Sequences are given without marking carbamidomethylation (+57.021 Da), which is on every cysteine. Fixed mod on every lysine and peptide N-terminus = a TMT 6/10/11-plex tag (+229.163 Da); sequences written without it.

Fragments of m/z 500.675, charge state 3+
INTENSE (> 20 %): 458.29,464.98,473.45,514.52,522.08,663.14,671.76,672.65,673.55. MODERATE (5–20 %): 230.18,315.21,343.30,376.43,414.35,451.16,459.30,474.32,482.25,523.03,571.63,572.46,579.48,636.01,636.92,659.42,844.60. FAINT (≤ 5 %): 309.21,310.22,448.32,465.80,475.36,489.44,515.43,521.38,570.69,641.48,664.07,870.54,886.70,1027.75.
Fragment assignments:
ion	m/z
a1	315.21
b1	343.30
y1	376.43
b2	458.29
b2 13C	459.30
b4++	464.98
y2	473.45
y2 13C	474.32
b5++	514.52
y5++	522.08
b3	571.63
y6++	579.48
b5	1027.75
Likeliest peptide: LDLKVPK, probability 0.99
PTMs: only the fixed ones; Molecular formula: C62[13C]12H129N12[15N]3O16; Calculated monoisotopic mass: 1499.0055 Da; Backbone bonds with an ion: 6 of 6; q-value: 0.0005; Protein match: Protein AHNAK2 (AHNAK2, Q8IVF2); Species: Homo sapiens; Order not shown by the fragments: none

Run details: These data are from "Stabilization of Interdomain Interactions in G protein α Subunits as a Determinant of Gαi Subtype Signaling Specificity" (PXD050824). Source organism: Homo sapiens. Cleaved with trypsin. Instrument and fragmentation method: Orbitrap Fusion, CID. Fragment m/z values are accurate only to about 0.5.